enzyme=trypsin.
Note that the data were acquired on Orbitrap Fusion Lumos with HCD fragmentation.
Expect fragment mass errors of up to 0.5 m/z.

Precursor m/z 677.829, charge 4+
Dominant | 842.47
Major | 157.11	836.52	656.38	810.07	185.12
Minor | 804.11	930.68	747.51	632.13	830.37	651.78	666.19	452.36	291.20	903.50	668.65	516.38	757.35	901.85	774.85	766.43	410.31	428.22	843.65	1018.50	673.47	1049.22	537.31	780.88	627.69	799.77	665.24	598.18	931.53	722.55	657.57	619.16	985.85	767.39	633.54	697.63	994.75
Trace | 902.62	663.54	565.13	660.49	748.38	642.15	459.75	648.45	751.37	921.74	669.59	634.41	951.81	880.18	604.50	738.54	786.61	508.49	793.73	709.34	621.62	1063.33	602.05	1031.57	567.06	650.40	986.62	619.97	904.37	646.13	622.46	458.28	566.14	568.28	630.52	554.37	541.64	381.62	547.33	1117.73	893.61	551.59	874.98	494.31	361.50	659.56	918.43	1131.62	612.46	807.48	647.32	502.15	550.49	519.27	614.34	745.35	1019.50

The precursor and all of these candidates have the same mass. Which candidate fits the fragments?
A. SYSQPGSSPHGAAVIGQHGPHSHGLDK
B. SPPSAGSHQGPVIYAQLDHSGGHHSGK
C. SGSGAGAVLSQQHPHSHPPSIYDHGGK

B

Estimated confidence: secure, 99%
Identified fragments: {"a(2)": 157.11, "b(2)": 185.12, "y(3)": 291.20, "y(4)": 428.22, "y(5)-H2O": 547.33, "y(14) 2+": 747.51, "y(8)": 766.43, "y(15) 2+": 804.11, "y(24) 3+": 810.07, "y(25) 3+": 842.47, "y(18) 2+": 930.68, "y(10)": 1018.50, "y(10) 13C": 1019.50, "y(11)": 1131.62}